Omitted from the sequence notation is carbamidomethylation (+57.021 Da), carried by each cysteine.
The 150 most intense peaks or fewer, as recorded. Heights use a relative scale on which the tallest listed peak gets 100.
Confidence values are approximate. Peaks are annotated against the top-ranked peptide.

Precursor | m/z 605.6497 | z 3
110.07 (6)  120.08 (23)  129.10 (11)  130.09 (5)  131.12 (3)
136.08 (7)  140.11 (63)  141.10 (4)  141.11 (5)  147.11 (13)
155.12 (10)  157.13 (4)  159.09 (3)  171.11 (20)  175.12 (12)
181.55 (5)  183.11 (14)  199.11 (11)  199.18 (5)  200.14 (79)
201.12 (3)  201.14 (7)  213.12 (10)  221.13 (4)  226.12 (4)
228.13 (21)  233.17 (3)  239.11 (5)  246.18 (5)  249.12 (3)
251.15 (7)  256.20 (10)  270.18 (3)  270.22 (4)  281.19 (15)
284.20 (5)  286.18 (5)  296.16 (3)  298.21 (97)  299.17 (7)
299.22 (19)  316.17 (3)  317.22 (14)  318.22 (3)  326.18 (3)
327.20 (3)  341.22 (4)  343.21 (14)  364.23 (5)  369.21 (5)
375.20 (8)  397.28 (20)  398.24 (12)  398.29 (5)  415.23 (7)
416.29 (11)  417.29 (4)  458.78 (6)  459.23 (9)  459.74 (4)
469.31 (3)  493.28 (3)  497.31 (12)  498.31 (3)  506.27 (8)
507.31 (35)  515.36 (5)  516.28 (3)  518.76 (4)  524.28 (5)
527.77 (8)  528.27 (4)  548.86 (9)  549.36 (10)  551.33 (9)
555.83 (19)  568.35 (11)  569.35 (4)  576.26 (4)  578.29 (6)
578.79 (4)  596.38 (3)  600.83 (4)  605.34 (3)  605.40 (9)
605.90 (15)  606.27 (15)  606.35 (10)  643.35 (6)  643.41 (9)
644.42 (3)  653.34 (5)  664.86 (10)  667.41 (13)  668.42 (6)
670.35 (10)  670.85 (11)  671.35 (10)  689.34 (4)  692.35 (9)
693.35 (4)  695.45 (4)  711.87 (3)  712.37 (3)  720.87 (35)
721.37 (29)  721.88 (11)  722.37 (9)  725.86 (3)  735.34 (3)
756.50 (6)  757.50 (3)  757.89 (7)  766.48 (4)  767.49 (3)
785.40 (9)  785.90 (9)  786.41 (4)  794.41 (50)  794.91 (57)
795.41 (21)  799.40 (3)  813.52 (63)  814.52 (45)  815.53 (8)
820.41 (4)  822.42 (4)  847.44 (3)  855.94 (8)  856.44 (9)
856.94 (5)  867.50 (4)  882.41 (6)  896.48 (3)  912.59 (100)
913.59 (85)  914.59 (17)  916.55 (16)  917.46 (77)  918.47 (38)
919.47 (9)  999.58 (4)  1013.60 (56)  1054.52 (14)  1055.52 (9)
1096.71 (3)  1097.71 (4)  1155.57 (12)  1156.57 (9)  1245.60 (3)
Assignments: 175.12: y1+ +R; 343.21: y3+ +PA; 506.27: y4+ +Y; 692.35: y5+ +W; 820.41: y6+ +Q; 917.46: y7+ +P; 459.23: y7++; 1054.52: y8+ +H; 527.77: y8++; 1155.57: y9+ +T; 578.29: y9++; 670.35: y10++ +K[+56.0262]; 720.87: y11++ +T; 794.41: y12++ +F; 228.13: b2+ +NL; 375.20: b3+ +F; 785.40: b12++; 326.18: y3-NH3+; 711.87: y11-H2O++; 200.14: a2+; 524.28: internal TK[+56.0262]TH; 110.07: Imm-H; 120.08: Imm-F; 136.08: Imm-Y; 159.09: Imm-W; 201.14: a2+ M+1; 459.74: y7++ M+1; 528.27: y8++ M+1; 578.79: y9++ M+1; 670.85: y10++ M+1; 671.35: y10++ M+2; 693.35: y5+ M+1; 712.37: y11-H2O++ M+1; 721.37: y11++ M+1; 721.88: y11++ M+2; 722.37: y11++ M+3; 785.90: b12++ M+1; 786.41: b12++ M+2; 794.91: y12++ M+1; 795.41: y12++ M+2; 918.47: y7+ M+1; 919.47: y7+ M+2; 1055.52: y8+ M+1; 1156.57: y9+ M+1
Top hit: NLFTK[+56.0262]THPQWYPAR
How sure: strong, 90%
Alternatives: none close
Modifications: propionylation on K5
Elemental formula: C86H123N23O21
Error: +0.5 ppm
Cleavages seen: 12 of 13
Organism: Homo sapiens
Order not fixed by the main ion series: N1-L2

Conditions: The study's record names Escherichia coli and Homo sapiens. Recorded for this sample: strain: A549; material: cells; treatment: 4% formaldehyde fixation; dose: 1 mM labeling reagent; time: 30 min labeling; medium: Ham's F-12K with 10% FBS. The proteins had been digested by trypsin. Fragmentation was carried out by HCD, with Orbitrap Eclipse as the instrument.